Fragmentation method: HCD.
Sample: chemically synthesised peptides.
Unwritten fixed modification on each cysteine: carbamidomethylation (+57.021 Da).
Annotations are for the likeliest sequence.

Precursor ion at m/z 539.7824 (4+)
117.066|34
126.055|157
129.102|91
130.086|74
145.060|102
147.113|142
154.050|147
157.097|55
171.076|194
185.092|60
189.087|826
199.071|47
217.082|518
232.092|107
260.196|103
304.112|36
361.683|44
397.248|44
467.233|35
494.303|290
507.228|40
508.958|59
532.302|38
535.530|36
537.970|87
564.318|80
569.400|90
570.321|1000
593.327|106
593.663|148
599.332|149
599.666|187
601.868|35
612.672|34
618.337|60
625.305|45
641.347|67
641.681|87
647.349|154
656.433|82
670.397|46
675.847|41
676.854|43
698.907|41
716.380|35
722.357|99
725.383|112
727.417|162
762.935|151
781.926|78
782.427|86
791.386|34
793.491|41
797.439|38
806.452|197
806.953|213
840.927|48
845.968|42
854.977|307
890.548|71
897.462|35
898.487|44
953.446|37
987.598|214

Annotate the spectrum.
[(117.066, "internal SG-CO"), (129.102, "y1-H2O"), (130.086, "y1-NH3"), (145.060, "internal SG"), (147.113, "y1"), (157.097, "internal SP-CO"), (185.092, "internal SP"), (189.087, "a2"), (199.071, "b2-H2O"), (217.082, "b2"), (232.092, "internal SGS"), (260.196, "y2"), (304.112, "b3"), (397.248, "y7^2"), (494.303, "y9^2"), (507.228, "internal PSAGGH"), (508.958, "y15^3"), (535.530, "p-NH3^4"), (537.970, "y16^3"), (569.400, "y5"), (570.321, "y17^3"), (599.332, "y18^3"), (599.666, "y18^3 13C"), (601.868, "y11^2"), (618.337, "y19^3"), (647.349, "y20^3"), (656.433, "y6"), (670.397, "y12^2"), (698.907, "y13^2"), (727.417, "y14^2"), (762.935, "y15^2"), (793.491, "y7"), (797.439, "y16-H2O^2"), (806.452, "y16^2"), (806.953, "y16^2 13C"), (845.968, "y17-H2O^2"), (854.977, "y17^2"), (890.548, "y8"), (898.487, "y18^2"), (987.598, "y9")]

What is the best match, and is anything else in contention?
SESGSPSAGGHSKPPHSPLVLK, 99%

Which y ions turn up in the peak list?
y1, y2, y5, y6, y7, y8, y9, y11, y12, y13, y14, y15, y16, y17, y18, y19 and y20.

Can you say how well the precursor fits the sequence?
Taking 539.7828 as the calculated m/z, the error equals -0.8 ppm.

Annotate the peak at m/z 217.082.
Ion b2 is the peak at m/z 217.082: the first 2 residues (SE), charge 1+.